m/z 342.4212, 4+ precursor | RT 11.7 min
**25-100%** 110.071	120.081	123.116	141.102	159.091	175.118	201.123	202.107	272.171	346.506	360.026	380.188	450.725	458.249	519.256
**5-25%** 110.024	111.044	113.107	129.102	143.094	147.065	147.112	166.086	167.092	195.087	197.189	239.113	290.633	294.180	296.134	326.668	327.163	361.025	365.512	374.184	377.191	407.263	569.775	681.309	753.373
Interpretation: DLTHFTH(+57.02)WPR [90%]
PTMs: carbamidomethylation on H7
Share of listed intensity explained: 67%
Cleavages seen: 8 of 9
Protein: Large ribosomal subunit protein eL8 (rpl7a, Q54ZD1)
Taxon: Dictyostelium discoideum
Labelled peaks:
mz,ion
110.07,imm(H)
120.08,imm(F)
159.09,imm(W)
175.12,y1+
201.12,a2+
239.11,int(TH)
272.17,y2+
296.13,int(TH(+57.02))
326.67,y4++
346.51,y7+++
377.19,y5++
380.19,y8+++
450.73,y6++
458.25,y3+
519.26,y7++
569.78,y8++
753.37,y5+

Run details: Species listed for the study: Dictyostelium discoideum and Salmonella enterica subsp. enterica serovar Typhimurium str. 14028S. Recorded for this sample: fraction: gel slice 7. Enzyme used for proteolysis: trypsin. Instrument = Q Exactive; fragmentation = HCD.